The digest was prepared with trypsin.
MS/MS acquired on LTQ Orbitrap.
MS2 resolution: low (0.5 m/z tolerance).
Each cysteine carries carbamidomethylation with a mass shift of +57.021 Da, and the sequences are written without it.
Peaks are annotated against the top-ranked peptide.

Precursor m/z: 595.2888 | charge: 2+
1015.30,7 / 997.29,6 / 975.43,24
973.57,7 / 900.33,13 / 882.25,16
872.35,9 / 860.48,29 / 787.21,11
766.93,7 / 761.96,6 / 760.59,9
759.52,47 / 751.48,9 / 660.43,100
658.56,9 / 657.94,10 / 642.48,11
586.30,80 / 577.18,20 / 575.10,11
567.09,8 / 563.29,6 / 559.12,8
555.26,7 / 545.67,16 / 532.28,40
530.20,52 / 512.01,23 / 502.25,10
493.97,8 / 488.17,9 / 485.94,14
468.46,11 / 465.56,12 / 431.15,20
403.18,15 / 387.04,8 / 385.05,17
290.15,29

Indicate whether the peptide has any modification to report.
No, none to report.

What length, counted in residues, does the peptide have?
The peptide is 10 residues long.

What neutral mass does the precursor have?
Take the m/z, subtract 1.00728, multiply what remains by 2, and you get 1188.563 Da.

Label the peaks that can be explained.
- 660.43: y5
- 586.30: precursor-H2O^2
- 530.20: b5
- 759.52: y6
- 532.28: y4
- 860.48: y7
- 290.15: y2
- 975.43: y8
- 431.15: b4
- 545.67: y9^2
- 882.25: b8-H2O
- 403.18: y3
- 900.33: b8
- 787.21: b7
- 502.25: a5
- 488.17: y8^2
- 760.59: y6+i
- 1015.30: b9
- 997.29: b9-H2O

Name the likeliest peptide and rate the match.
{"VDDTVQELDR": "99%"}

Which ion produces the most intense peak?
The signal at m/z 660.43 corresponds to y5, namely the last 5 residues (QELDR), charge 1+.

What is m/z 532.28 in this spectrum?
Ion: y4. m/z: 532.28. Corresponds to the last 4 residues (ELDR), charge 1+.